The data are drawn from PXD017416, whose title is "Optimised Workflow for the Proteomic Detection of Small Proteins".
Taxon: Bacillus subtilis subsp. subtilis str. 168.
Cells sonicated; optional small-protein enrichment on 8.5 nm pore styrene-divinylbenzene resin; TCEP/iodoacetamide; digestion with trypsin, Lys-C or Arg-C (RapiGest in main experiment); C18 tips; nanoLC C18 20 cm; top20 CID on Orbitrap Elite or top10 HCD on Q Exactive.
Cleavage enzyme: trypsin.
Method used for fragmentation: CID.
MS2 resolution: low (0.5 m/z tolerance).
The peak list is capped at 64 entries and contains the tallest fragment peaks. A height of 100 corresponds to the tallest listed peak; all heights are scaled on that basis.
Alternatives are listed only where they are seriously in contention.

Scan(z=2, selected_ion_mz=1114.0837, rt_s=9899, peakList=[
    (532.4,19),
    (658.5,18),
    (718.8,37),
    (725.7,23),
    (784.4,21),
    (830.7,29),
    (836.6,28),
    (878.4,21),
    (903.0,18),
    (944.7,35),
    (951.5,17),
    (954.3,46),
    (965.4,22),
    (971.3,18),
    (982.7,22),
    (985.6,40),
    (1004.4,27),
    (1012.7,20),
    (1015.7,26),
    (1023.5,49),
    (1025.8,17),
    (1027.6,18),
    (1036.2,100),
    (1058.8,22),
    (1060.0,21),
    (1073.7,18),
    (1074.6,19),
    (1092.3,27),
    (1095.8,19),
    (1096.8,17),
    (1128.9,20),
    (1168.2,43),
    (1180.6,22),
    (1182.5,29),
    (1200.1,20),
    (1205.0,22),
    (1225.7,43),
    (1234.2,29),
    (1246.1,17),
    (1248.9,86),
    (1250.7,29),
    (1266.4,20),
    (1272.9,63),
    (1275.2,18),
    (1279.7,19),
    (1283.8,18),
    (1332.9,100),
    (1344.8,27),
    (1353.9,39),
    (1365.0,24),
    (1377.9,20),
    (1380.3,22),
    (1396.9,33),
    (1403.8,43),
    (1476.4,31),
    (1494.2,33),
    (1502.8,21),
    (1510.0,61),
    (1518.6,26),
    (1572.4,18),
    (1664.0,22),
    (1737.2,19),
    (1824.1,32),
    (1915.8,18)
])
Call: [Carbamyl]-LTPEQIVAGAMELLNEAGISK
Reliability: fairly confident
Lower-ranked matches: none
Calculated mass: 2226.1566 Da
Precursor mass error: -1.7 ppm
Matched intensity: 28%
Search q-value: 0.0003
Source protein: Iron uptake system component EfeM (efeM, P39596)
Residues: 267-287
Precursor neutral mass: 2226.153 Da
Ions assigned:
725.7  b6
944.7  y9
985.6  y19++
1036.2  y20++
1073.7  y10
1283.8  b12
1332.9  y13
1396.9  b13
1403.8  y14
1502.8  y15
1510.0  b14
1824.1  b17